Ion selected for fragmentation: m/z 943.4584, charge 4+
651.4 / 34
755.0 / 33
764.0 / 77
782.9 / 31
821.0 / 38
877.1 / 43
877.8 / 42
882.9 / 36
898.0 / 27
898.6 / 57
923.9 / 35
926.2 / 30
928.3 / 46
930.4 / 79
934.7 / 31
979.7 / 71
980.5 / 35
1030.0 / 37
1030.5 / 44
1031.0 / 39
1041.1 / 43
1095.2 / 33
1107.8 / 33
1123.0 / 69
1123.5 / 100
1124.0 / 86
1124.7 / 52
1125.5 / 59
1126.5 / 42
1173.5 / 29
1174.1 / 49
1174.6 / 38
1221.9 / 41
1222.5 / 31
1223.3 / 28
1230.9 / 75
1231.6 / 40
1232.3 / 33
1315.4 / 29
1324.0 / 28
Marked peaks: 651.4 b(6) | 764.0 b(13)++ | 782.9 y(21)+++ | 821.0 y(22)+++ | 882.9 y(23)+++ | 898.0 y(16)++ | 979.7 y(17)++ | 1030.0 y(18)++ | 1041.1 y(27)+++ | 1107.8 y(29)+++ | 1123.5 y(20)++ | 1125.5 b(10) | 1126.5 b(10) isotope | 1174.1 y(21)++ | 1230.9 y(22)++ | 1324.0 y(23)++
Proposed peptide: HSILTVSEEEWNTGETYTCVVAHEALPNRVTER - fairly confident
PTMs: none | Calculated mass: 3769.8006 Da | Error: +1.0 ppm | Explained intensity: 43% | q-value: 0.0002 | Protein: Immunoglobulin heavy constant mu (IGHM, P01871) | Organism: Homo sapiens | Precursor neutral mass: 3769.804 Da | Termini: one end was not made by the enzyme | Order not fixed by the main ion series: H1-L4, T5-V6, S7-E10, G14-E15, T18-R33

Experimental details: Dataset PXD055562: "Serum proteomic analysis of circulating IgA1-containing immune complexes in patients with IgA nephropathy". Sampled organism(s): Homo sapiens. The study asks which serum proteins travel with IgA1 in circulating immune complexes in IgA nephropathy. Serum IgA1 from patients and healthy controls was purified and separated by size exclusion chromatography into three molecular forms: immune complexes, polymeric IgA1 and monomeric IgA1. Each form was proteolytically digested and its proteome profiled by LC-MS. The digesting enzyme was trypsin. The mass spectrometer was LTQ Orbitrap Velos. Fragments were measured at unit resolution, so match them within 0.5 m/z.